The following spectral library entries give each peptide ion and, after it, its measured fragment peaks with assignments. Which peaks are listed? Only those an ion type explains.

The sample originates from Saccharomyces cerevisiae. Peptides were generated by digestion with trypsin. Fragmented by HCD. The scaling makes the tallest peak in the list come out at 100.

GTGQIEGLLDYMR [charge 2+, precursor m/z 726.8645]
131.083 13 a2
136.076 19 Y immonium
159.077 26 b2
175.120 31 y1
198.088 13 b3-H2O
216.099 15 b3
344.157 16 b4
469.224 30 y3
584.254 18 y4
697.337 24 y5
810.430 12 y6
867.442 75 y7
978.483 14 y8-H2O
996.486 100 y8
1109.573 47 y9
Assignment confidence: confident

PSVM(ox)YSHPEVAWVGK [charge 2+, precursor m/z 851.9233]
129.103 33 y1-H2O
147.113 28 y1
159.092 52 W immonium
185.092 23 b2
186.124 16 y2-H2O
204.135 100 y2
266.151 17 b3-H2O
284.161 17 b3
303.204 50 y3
431.198 26 b4
489.286 27 y4
522.728 18 b9 2+
560.319 18 y5
572.261 34 b10 2+
607.781 75 b11 2+
642.372 20 y6-NH3
800.348 17 b7-H2O
818.351 29 b7
819.918 47 prec-CH4SO 2+
885.485 72 y8
1022.549 17 y9
1109.569 21 y10
1150.554 21 b11-CH4SO
1214.568 38 b11
1272.629 25 y11
1336.633 18 b12-CH4SO
1400.644 17 b12
Assignment confidence: confident

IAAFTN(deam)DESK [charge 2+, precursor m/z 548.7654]
120.081 64 F immonium
129.103 57 y1-H2O
147.113 24 y1
157.134 100 a2
185.129 63 b2
234.145 29 y2
593.240 22 y5
694.286 28 y6
912.413 26 y8
983.443 15 y9
Assignment confidence: fairly confident